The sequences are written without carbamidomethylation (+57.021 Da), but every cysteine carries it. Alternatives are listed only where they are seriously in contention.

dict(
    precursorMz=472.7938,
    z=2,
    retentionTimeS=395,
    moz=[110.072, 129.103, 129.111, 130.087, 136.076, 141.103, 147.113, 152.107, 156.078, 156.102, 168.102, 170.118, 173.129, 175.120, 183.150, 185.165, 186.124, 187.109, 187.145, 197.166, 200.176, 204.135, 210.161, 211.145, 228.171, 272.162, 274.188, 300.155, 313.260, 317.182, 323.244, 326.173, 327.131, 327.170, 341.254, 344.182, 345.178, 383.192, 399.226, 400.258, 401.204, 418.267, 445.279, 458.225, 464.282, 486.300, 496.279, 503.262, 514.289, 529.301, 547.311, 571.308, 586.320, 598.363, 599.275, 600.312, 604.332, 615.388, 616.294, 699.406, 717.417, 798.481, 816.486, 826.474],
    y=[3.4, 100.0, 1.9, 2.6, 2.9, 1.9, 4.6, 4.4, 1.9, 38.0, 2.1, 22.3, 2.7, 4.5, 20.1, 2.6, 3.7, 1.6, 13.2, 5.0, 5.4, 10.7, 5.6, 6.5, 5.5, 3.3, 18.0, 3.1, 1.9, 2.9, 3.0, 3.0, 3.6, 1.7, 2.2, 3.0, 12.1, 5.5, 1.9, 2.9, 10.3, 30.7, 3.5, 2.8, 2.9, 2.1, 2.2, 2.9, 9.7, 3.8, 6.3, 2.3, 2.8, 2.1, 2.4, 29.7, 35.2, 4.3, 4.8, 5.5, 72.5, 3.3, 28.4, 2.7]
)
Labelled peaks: y1 +K (147.113); y2 +G (204.135); y3 +K(hib) (418.267); y4 +E (547.311); y5 +G (604.332); y6 +L (717.417); y7 +V (816.486); b2 +KV (228.171); b3 +L (341.254); b7 (798.481); y1-H2O (129.103); y1-NH3 (130.087); y2-H2O (186.124); y2-NH3 (187.109); y3-H2O (400.258); y4-H2O (529.301); y5-H2O (586.320); y6-H2O (699.406); b2-H2O (210.161); b2-NH3 (211.145); b3-H2O (323.244); a2 (200.176); a3 (313.260); parent-NH3^2 (464.282); internal LGE (300.155); internal GEK(hib)-H2O (383.192); internal VLGE (399.226); internal GEK(hib) (401.204); internal GEK(hib)G (458.225); internal LGEK(hib) (514.289)
Candidates:
1. KVLGEK(hib)GK: 90%
Mods: hydroxyisobutyrylation on K6
Mass error: +3.0 ppm
Intensity explained: 62%
Backbone bonds with an ion: 7 of 7
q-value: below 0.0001
Organism: Mus musculus
Measured neutral mass: 943.573 Da

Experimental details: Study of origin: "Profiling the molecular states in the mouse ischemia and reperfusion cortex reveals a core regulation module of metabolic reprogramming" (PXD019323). Species sampled: Mus musculus. The sample was digested using trypsin. How were the spectra acquired? On Q Exactive Plus, using HCD.